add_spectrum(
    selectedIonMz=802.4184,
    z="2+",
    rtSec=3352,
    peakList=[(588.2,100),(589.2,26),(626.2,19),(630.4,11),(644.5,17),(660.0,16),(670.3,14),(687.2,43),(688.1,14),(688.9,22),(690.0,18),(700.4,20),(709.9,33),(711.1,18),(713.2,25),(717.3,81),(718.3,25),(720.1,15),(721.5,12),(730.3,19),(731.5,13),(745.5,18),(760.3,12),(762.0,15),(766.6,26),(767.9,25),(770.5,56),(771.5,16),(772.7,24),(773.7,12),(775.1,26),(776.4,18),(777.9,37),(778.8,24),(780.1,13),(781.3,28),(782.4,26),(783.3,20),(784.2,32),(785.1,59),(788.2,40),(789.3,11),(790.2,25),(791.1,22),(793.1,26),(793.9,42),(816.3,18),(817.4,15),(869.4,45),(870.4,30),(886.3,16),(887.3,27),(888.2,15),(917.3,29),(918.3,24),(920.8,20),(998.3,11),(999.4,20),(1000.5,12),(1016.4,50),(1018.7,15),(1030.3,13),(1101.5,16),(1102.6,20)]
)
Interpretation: NLQFALTVEPENTK 99%
Theoretical neutral mass: 1602.8253 Da
Precursor error: -1.9 ppm
Bonds covered: 5 of 13
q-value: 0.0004
Precursor neutral mass: 1602.822 Da
Order taken from the database: N1-F4, A5-L6, P10-K14
Fragment assignments: y5 = 588.2, y6 = 717.3, b9 = 1016.4, b8-H2O = 869.4, b6 = 687.2, b7 = 788.2, y8 = 917.3, b8 = 887.3, y5 M+1 = 589.2, y6 M+1 = 718.3, b9-NH3 = 999.4, y7 = 816.3, y10 = 1101.5, b8 M+1 = 888.2, b6-NH3 = 670.3, b6 M+1 = 688.1, b9-NH3 M+1 = 1000.5, b7 M+1 = 789.3

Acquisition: Untargeted LC-MS runs of samples labelled Opuntia (prickly pear cactus), in two groups coded E and EndoR that were acquired on different occasions. The protein sample was treated with trypsin for digestion. Fragmentation used: CID. The fragment scans are low resolution (about ±0.5 m/z).